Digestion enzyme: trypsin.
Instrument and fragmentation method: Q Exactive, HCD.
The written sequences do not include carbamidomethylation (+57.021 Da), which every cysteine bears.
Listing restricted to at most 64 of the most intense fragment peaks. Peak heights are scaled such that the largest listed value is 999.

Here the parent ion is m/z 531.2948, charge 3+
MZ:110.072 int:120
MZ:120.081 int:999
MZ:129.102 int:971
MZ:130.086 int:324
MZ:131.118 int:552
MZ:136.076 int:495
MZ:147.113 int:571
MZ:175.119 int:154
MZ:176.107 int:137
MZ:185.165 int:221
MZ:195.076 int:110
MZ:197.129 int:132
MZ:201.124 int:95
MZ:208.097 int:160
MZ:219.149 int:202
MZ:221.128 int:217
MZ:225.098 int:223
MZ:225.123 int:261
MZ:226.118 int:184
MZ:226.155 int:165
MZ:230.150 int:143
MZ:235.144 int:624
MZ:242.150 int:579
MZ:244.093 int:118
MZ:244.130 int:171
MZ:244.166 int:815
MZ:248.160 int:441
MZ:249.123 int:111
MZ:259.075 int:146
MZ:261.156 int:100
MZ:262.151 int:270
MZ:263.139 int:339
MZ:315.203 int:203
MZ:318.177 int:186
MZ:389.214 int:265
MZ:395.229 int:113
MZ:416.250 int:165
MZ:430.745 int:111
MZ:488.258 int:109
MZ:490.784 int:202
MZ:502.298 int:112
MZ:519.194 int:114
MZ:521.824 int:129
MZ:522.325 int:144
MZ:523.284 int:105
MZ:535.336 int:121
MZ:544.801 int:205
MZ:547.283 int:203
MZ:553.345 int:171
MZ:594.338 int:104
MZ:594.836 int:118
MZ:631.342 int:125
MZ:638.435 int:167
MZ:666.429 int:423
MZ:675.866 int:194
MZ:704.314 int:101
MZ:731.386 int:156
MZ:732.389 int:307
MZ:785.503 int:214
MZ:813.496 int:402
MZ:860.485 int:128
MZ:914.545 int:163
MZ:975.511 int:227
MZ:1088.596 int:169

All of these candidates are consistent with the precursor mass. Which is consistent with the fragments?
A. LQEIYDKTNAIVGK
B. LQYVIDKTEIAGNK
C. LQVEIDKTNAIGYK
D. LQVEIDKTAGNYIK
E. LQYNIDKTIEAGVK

Select B (LQYVIDKTEIAGNK). The matched b and y ions number 4 for A, 16 for B, 3 for C, 3 for D and 4 for E.

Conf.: very high, 99%
Assignments: 147.113: y1; 261.156: y2; 318.177: y3; 389.214: y4; 502.298: y5; 631.342: y6; 975.511: y9; 488.258: y9^2; 1088.596: y10; 544.801: y10^2; 594.338: y11^2; 675.866: y12^2; 242.150: b2; 732.389: b6; 860.485: b7; 430.745: b7^2; 129.102: y1-18; 130.086: y1-17; 244.130: y2-17; 731.386: y13-17^2; 225.123: b2-17; 136.076: Imm-Y; 594.836: y11^2+i
Probable second peptide in the scan: RVPVTLFTK [z=2] - 248.160: y2; 395.229: y3; 553.345: b5; 666.429: b6; 813.496: b7; 914.545: b8